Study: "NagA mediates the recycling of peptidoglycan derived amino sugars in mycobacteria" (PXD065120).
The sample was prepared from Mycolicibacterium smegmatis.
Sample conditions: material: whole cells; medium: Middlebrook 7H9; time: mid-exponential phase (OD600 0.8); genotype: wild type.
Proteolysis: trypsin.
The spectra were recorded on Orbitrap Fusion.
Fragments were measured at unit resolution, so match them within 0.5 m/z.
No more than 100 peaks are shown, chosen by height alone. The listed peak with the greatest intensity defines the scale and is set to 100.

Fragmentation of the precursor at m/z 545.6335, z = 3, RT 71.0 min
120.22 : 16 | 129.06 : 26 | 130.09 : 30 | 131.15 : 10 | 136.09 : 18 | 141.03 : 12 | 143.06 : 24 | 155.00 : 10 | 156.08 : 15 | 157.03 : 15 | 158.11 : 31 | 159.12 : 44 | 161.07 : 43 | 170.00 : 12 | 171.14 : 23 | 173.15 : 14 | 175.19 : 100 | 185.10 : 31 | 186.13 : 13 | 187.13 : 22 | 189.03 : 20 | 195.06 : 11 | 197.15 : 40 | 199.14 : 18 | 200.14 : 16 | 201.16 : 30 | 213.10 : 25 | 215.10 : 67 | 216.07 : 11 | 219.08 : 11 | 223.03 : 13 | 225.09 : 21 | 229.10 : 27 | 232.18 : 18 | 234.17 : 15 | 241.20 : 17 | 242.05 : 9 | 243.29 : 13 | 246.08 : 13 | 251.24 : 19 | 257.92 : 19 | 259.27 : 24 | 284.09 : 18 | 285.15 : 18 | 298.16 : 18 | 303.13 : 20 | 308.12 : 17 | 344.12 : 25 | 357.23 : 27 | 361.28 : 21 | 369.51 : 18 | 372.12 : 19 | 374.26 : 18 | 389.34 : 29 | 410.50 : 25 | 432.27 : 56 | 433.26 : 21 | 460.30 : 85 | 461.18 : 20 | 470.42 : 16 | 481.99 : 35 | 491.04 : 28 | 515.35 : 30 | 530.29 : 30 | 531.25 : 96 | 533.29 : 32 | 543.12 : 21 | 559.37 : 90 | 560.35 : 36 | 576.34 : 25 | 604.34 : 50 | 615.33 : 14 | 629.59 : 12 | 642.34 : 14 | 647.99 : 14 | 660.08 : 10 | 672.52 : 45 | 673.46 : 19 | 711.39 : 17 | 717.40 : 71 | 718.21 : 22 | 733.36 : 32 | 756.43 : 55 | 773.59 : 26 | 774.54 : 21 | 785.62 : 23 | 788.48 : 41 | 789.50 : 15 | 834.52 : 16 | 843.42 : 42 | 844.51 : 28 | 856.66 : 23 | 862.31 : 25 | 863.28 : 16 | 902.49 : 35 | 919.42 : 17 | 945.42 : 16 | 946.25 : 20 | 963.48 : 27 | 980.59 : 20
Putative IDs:
- RFASAAEETLVALTR: almost certain, 99%
Precursor mass error: -0.1 ppm
Organism: Mycolicibacterium smegmatis
Order taken from the database: R1-A5, L13-T14
Fragment ions: 120.22: Imm-F | 175.19: y1 | 357.23: b3-H2O | 389.34: y3 | 460.30: y4 | 461.18: y4 13C | 533.29: b5 | 559.37: y5 | 560.35: y5 13C | 576.34: a6 | 604.34: b6 | 672.52: y6 | 673.46: y6 13C | 733.36: b7 | 773.59: y7 | 902.49: y8 | 945.42: b9-H2O | 963.48: b9